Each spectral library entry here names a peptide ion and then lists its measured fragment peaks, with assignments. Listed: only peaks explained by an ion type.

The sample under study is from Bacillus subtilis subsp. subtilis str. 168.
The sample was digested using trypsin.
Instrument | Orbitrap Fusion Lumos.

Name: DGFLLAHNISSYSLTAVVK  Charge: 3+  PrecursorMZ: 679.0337
320.12 = 90 [b_3]
433.21 = 37 [b_4]
517.33 = 58 [y_5]
534.78 = 27 [b_10++]
630.42 = 63 [y_6]
650.82 = 24 [b_12-H2O++]
651.32 = 25 [b_12-H2O++ isotope]
659.83 = 16 [b_12++]
673.03 = 40 [prec-H2O+++]
694.34 = 20 [b_13-H2O++]
717.45 = 100 [y_7]
745.40 = 32 [y_14++]
745.91 = 32 [y_14++ isotope]
801.95 = 57 [y_15++]
802.45 = 70 [y_15++ isotope]
858.49 = 63 [y_16++]
868.43 = 34 [b_8]
880.51 = 25 [y_8]
967.55 = 77 [y_9]
981.51 = 43 [b_9]
1054.58 = 43 [y_10]
1068.55 = 28 [b_10]
1137.57 = 37 [b_11-H2O]
1155.58 = 30 [b_11]
Confidence in the match: secure, 99%